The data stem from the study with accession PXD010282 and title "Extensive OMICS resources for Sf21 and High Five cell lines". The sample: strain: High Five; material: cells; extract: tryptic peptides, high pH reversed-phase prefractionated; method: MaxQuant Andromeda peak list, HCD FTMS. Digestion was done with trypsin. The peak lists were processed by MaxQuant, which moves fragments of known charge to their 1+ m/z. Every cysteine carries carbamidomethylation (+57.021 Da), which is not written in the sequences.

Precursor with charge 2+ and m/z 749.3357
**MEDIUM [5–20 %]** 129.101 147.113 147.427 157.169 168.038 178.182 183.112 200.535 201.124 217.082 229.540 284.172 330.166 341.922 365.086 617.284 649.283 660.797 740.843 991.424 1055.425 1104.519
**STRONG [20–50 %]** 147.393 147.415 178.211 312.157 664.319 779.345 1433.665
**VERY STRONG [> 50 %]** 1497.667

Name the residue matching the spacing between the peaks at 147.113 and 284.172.
gap=137.059; residue=histidine (H); residue mass=137.059

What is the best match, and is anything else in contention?
ISELEM[+15.9949]DHNEHK, probability 99%

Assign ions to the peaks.
129.101 -> y1-H2O+; 147.113 -> y1+; 183.112 -> b2-H2O+; 201.124 -> b2+; 284.172 -> y2+; 312.157 -> b3-H2O+; 330.166 -> b3+; 617.284 -> y10-CH4SO++; 649.283 -> y10++; 664.319 -> y5+; 779.345 -> y6+; 991.424 -> y8-CH4SO+; 1055.425 -> y8+; 1497.667 -> precursor+

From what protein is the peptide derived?
Prefoldin subunit 2 (LOC113505915, A0A7E5WVM7, Trichoplusia ni), residues 36 to 47.

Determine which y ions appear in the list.
y1, y2, y5, y6, y8 and y10.